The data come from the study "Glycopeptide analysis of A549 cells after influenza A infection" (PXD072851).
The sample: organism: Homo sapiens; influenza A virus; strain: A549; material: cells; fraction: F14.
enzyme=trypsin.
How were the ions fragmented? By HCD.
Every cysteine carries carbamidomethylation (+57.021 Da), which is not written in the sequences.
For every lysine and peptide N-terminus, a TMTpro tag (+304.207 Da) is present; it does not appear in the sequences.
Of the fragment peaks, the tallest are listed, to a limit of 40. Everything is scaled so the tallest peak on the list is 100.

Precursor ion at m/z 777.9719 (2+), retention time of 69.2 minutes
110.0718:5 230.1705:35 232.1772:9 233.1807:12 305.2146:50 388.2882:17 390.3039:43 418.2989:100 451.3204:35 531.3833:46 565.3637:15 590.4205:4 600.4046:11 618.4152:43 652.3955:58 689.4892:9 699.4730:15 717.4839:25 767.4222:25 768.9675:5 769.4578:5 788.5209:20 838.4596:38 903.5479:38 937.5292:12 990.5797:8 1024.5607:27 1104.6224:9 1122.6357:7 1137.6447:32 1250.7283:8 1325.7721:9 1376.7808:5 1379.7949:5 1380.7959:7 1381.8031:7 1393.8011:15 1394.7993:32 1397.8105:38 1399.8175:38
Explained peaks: {"y1": 451.32, "y2": 565.36, "y3": 652.40, "y4": 767.42, "y5": 838.46, "y6": 937.53, "y7": 1024.56, "y8": 1137.64, "b1": 418.30, "b2": 531.38, "b3": 618.42, "b4": 717.48, "b5": 788.52, "b6": 903.55, "b7": 990.58, "b8": 1104.62, "b3-H2O": 600.40, "b4-H2O": 699.47, "a1": 390.30, "a3": 590.42, "a4": 689.49, "precursor-H2O 2+": 768.97, "precursor-NH3 2+": 769.46, "intact tag": 305.21}
Candidate: ILSVADSNK
Probability correct: 99%
Monoisotopic mass: 1553.9274 Da
Precursor error: +1.2 ppm
Matched intensity: 73%
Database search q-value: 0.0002
From protein: Plastin-1 (PLS1, Q14651)
Residues: 59-67
Protein's organism: Homo sapiens
Precursor neutral mass: 1553.929 Da
Residues whose order the peaks leave open: none